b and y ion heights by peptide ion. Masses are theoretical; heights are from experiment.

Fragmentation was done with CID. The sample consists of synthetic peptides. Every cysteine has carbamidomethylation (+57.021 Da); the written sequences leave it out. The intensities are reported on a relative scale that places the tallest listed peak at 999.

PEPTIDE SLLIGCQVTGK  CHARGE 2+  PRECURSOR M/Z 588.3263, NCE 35
201.123,"120" b2
204.134,"41" y2
305.182,"118" y3
314.207,"364" b3
375.184,"13" y7 2+
404.250,"48" y4
427.292,"196" b4
431.726,"72" y8 2+
484.313,"73" b5
488.268,"475" y9 2+
532.309,"70" y5
544.810,"61" y10 2+
644.344,"43" b6
692.340,"198" y6
749.361,"999" y7
772.402,"39" b7
862.445,"480" y8
871.471,"106" b8
972.518,"119" b9
975.529,"125" y9
1029.540,"40" b10
1088.613,"1" y10

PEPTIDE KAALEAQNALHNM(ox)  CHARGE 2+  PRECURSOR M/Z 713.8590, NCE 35
271.176,"67" b3
280.096,"333" y2
358.163,"34" y6 2+
384.261,"183" b4
413.725,"10" b8 2+
417.155,"659" y3
422.193,"33" y7 2+
449.243,"26" b9 2+
505.785,"40" b10 2+
513.303,"407" b5
522.232,"41" y9 2+
530.239,"361" y4
574.315,"562" b11 2+
584.340,"515" b6
601.276,"999" y5
614.293,"128" y11 2+
826.442,"208" b8
843.378,"72" y7
897.479,"212" b9
914.415,"285" y8
1010.563,"375" b10
1043.458,"149" y9
1147.622,"258" b11
1156.542,"48" y10
1227.579,"70" y11
1261.665,"58" b12
1298.616,"116" y12

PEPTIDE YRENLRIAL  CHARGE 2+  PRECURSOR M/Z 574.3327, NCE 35
203.139,"90" y2
282.132,"3" b4 2+
316.223,"31" y3
320.172,"240" b2
350.229,"1" y6 2+
416.725,"999" b6 2+
449.214,"150" b3
472.324,"172" y4
473.267,"213" b7 2+
492.801,"125" y8 2+
508.785,"704" b8 2+
563.257,"111" b4
585.408,"128" y5
676.341,"156" b5
699.451,"359" y6
828.494,"786" y7
832.442,"20" b6
945.526,"6" b7
1016.564,"5" b8

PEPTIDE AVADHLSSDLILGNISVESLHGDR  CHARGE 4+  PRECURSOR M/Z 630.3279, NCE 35
171.113,"1" b2
228.786,"1" y6 3+
242.150,"2" b3
242.617,"2" y4 2+
290.146,"2" y2
299.159,"1" y5 2+
304.164,"1" b6 2+
333.833,"1" y9 3+
342.675,"10" y6 2+
347.167,"13" y3
357.177,"2" b4
371.528,"2" y10 3+
391.196,"1" b8 2+
407.196,"5" y7 2+
409.542,"1" y11 3+
428.549,"1" y12 3+
448.709,"12" b9 2+
456.730,"16" y8 2+
466.244,"1" y13 3+
484.226,"17" y4
494.236,"3" b5
500.246,"100" y9 2+
503.939,"87" y14 3+
505.251,"117" b10 2+
541.634,"22" y15 3+
556.788,"25" y10 2+
561.793,"317" b11 2+
597.310,"8" y5
607.320,"7" b6
613.810,"96" y11 2+
618.335,"282" b12 2+
642.321,"756" y12 2+
646.846,"39" b13 2+
675.692,"1" y19 3+
684.342,"14" y6
694.352,"9" b7
698.863,"999" y13 2+
703.867,"36" b14 2+
721.378,"6" y20 3+
743.722,"3" b22 3+
755.405,"211" y14 2+
760.409,"90" b15 2+
781.384,"3" b8
783.400,"157" y22 3+
803.925,"9" b16 2+
811.947,"15" y15 2+
813.385,"23" y7
816.422,"4" y23 3+
853.460,"3" b17 2+
869.460,"7" y16 2+
896.411,"30" b9
912.453,"13" y8
917.981,"5" b18 2+
956.492,"1" y18 2+
961.497,"1" b19 2+
999.485,"14" y9
1009.495,"192" b10
1018.039,"1" b20 2+
1081.564,"1" y20 2+
1086.568,"1" b21 2+
1112.569,"5" y10
1122.579,"112" b11
1174.596,"1" y22 2+
1235.663,"1" b12
1292.684,"1" b13
1406.727,"1" b14

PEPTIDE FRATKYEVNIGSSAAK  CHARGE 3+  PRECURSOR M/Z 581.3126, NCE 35
218.150,"31" y2
232.129,"1" y5 2+
289.187,"23" y3
302.682,"11" b5 2+
304.177,"61" b2
317.182,"5" y7 2+
374.203,"25" y8 2+
375.214,"209" b3
376.219,"52" y4
384.214,"108" b6 2+
423.738,"9" y9 2+
448.735,"187" b7 2+
463.251,"77" y5
476.262,"168" b4
488.259,"15" y10 2+
498.269,"286" b8 2+
520.273,"999" y6
555.291,"121" b9 2+
569.791,"138" y11 2+
604.357,"240" b5
611.833,"182" b10 2+
633.357,"357" y7
640.343,"33" b11 2+
683.859,"39" b12 2+
684.362,"39" y13 2+
719.880,"85" y14 2+
727.375,"41" b13 2+
747.400,"641" y8
762.894,"101" b14 2+
767.420,"59" b6
797.931,"7" y15 2+
798.412,"144" b15 2+
846.468,"260" y9
896.462,"94" b7
975.511,"68" y10
995.531,"62" b8
1109.574,"19" b9
1138.574,"17" y11
1222.658,"11" b10
1266.669,"2" y12
1279.679,"2" b11
1366.711,"1" b12
1524.781,"1" b14

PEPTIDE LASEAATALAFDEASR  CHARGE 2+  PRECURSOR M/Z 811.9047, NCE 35
262.151,"44" y2
272.160,"6" b3
333.188,"46" y3
401.203,"18" b4
462.231,"128" y4
472.240,"47" b5
540.770,"3" y10 2+
543.277,"65" b6
576.288,"6" y11 2+
577.258,"380" y5
644.325,"76" b7
676.328,"8" y13 2+
715.362,"244" b8
719.844,"47" y14 2+
724.326,"939" y6
755.363,"3" y15 2+
795.363,"971" y7
828.446,"189" b9
899.483,"331" b10
908.447,"999" y8
979.484,"468" y9
1046.552,"148" b11
1080.532,"461" y10
1151.569,"250" y11
1161.579,"70" b12
1222.606,"97" y12
1290.621,"46" b13
1351.649,"13" y13
1361.658,"76" b14
1438.681,"16" y14
1448.690,"35" b15
1509.718,"1" y15

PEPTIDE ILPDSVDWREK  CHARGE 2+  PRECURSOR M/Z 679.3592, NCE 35
227.175,"12" b2
276.155,"3" y2
324.228,"1" b3
367.185,"1" y5 2+
432.257,"8" y3
439.255,"3" b4
460.235,"65" y7 2+
517.749,"6" y8 2+
526.287,"5" b5
541.785,"1" b9 2+
566.275,"999" y9 2+
606.306,"3" b10 2+
618.336,"106" y4
622.817,"57" y10 2+
625.356,"7" b6
733.363,"31" y5
740.383,"29" b7
832.431,"10" y6
919.463,"49" y7
926.462,"3" b8
1034.490,"9" y8
1082.563,"7" b9
1131.543,"113" y9
1211.605,"10" b10
1244.627,"1" y10

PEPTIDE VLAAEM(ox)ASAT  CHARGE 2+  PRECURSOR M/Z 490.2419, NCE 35
191.103,"94" y2
213.160,"302" b2
278.135,"51" y3
284.197,"122" b3
349.172,"179" y4
355.234,"116" b4
484.277,"110" b5
496.207,"79" y5
625.250,"121" y6
631.312,"269" b6
696.287,"114" y7
702.349,"215" b7
767.324,"162" y8
789.381,"275" b8
860.418,"999" b9
880.408,"4" y9

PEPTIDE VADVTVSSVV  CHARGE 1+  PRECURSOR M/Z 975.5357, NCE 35
286.140,"27" b3
385.208,"19" b4
486.256,"74" b5
490.287,"58" y5
585.324,"342" b6
591.335,"83" y6
672.356,"132" b7
690.403,"47" y7
759.388,"362" b8
805.430,"60" y8
858.457,"999" b9
876.467,"80" y9

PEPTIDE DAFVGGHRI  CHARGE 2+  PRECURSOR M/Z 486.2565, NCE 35
187.071,"53" b2
241.645,"4" y4 2+
270.156,"31" y5 2+
288.203,"51" y2
319.690,"105" y6 2+
334.140,"461" b3
393.224,"340" y7 2+
420.709,"204" b8 2+
425.262,"48" y3
428.743,"172" y8 2+
433.208,"115" b4
482.283,"14" y4
490.230,"1" b5
539.305,"999" y5
547.251,"8" b6
638.373,"390" y6
684.310,"26" b7
785.442,"41" y7
840.411,"5" b8
856.479,"1" y8

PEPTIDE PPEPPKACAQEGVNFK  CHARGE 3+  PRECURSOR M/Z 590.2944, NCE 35
195.113,"15" b2
254.150,"1" y4 2+
294.181,"26" y2
324.155,"78" b3
347.182,"2" y6 2+
359.200,"13" b7 2+
408.224,"31" y3
411.211,"4" y7 2+
421.208,"10" b4
439.215,"20" b8 2+
446.730,"5" y8 2+
474.734,"14" b9 2+
507.293,"14" y4
518.261,"25" b5
526.745,"19" y9 2+
538.763,"20" b10 2+
562.264,"22" y10 2+
564.314,"99" y5
603.285,"26" b11 2+
626.311,"19" y11 2+
631.795,"19" b12 2+
646.356,"48" b6
674.838,"66" y12 2+
681.330,"39" b13 2+
693.357,"85" y6
717.393,"22" b7
723.364,"999" y13 2+
738.351,"85" b14 2+
787.885,"51" y14 2+
811.885,"54" b15 2+
821.415,"68" y7
836.412,"268" y15 2+
877.424,"5" b8
892.452,"51" y8
948.461,"9" b9
1052.483,"23" y9
1076.519,"4" b10
1123.520,"16" y10
1205.562,"1" b11
1251.615,"1" y11
1262.583,"1" b12
1348.668,"4" y12
1361.652,"1" b13
1445.721,"2" y13

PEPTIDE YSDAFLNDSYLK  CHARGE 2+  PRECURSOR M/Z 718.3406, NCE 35
251.103,"76" b2
260.197,"38" y2
366.130,"184" b3
370.185,"1" y6 2+
423.260,"74" y3
437.167,"209" b4
500.261,"27" y8 2+
510.292,"136" y4
535.779,"10" y9 2+
584.235,"330" b5
593.293,"44" y10 2+
625.319,"162" y5
636.809,"9" y11 2+
697.319,"212" b6
739.362,"685" y6
811.362,"52" b7
852.446,"999" y7
926.389,"66" b8
999.515,"781" y8
1013.421,"35" b9
1070.552,"149" y9
1176.484,"34" b10
1185.579,"290" y10
1272.611,"81" y11
1289.568,"71" b11